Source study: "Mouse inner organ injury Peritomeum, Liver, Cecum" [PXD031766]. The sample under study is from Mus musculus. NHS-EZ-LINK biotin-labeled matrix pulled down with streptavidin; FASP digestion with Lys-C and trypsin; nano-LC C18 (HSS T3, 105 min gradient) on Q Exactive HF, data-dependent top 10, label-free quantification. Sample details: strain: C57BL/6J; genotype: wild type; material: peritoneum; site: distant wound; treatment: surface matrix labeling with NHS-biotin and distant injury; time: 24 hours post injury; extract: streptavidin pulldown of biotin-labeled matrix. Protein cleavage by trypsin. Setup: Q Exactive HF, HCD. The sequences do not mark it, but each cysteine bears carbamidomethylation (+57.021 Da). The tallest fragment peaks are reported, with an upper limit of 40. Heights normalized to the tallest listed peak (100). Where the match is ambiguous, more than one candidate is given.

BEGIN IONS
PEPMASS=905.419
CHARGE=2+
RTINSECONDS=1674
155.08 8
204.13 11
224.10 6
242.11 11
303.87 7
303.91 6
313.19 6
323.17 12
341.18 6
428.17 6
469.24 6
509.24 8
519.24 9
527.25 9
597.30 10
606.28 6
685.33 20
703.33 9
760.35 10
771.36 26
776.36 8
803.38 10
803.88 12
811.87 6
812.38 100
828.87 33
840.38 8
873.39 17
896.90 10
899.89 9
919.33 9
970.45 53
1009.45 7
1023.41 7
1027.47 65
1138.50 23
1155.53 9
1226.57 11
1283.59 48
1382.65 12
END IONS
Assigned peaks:
| m/z | ion |
|---|---|
| 812.38 | y18++ |
| 1027.47 | y11+ |
| 970.45 | y10+ |
| 1283.59 | y14+ |
| 1138.50 | y12-NH3+ |
| 873.39 | y9+ |
| 803.88 | y18-NH3++ |
| 1382.65 | y15+ |
| 242.11 | internal PGS |
| 1226.57 | y13+ |
| 204.13 | y2+ |
| 803.38 | y18-H2O++ |
| 760.35 | y8+ |
| 896.90 | parent-NH3++ |
| 527.25 | b6+ |
| 703.33 | y7+ |
| 519.24 | y5+ |
| 1155.53 | y12+ |
| 509.24 | b6-H2O+ |
| 840.38 | b10+ |
| 155.08 | internal PG |
| 1009.45 | y11-H2O+ |
| 606.28 | y6+ |
| 224.10 | internal PGS-H2O |
| 341.18 | internal PGSV |
| 428.17 | b5+ |
| 469.24 | internal PGSVGA |
Sequences that fit:
#1 GEPGSVGAQGPP(ox)GPSGEEGK (0.90)
Calculated mass: 1808.8177 Da
Share of listed intensity explained: 75%
Bond coverage: 13 of 19
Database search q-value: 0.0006
Source protein: Collagen alpha-2(I) chain (Col1a2, Q01149)
Precursor neutral mass: 1808.823 Da
Order not fixed by the main ion series: G1-E2, P3-S5, G16-E18, G19-K20